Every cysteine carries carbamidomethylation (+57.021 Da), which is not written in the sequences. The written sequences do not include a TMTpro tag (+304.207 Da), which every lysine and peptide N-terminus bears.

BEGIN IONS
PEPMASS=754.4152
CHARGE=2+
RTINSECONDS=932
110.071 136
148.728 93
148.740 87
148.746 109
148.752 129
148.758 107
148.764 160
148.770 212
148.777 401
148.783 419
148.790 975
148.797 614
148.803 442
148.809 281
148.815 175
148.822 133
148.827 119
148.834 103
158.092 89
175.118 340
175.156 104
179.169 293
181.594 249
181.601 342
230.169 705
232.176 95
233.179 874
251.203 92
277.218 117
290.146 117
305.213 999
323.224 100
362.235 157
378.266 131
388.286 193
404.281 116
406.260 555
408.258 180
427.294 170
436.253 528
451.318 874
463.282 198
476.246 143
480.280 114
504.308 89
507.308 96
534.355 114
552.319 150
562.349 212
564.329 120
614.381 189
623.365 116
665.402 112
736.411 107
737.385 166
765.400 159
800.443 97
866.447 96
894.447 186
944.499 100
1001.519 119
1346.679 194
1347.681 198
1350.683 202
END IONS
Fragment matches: 451.32 = y1, 614.38 = y2, 800.44 = y4, 944.50 = y6, 1001.52 = y7, 406.26 = b1, 507.31 = b2, 564.33 = b3, 765.40 = b6, 894.45 = b7, 378.27 = a1, 866.45 = a7, 305.21 = whole tag
Suggested sequence: TTGSGGEYK [0.99]
PTMs: only the fixed ones; Elemental formula: C53[13C]14H108N12[15N]4O22; Monoisotopic mass: 1506.8175 Da; Mass error: -1.1 ppm; Bonds covered: 7 of 8; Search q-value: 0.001; Protein's organism: Mus musculus; Observed mass: 1506.816 Da; Order not shown by the fragments: S4-G5

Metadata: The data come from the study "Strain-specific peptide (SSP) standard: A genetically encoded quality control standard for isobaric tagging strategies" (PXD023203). The sample under study is from Mus musculus. Experimental condition: material: liver; mixed channels: liver from 8 mouse strains (129S1/SvImJ, A/J, C57BL/6J, CAST/EiJ, NOD/ShiLtJ, NZO/HlLtJ, PWK/PhJ, WSB/EiJ). The sample was digested using trypsin. Run on Orbitrap Eclipse, fragmented with HCD.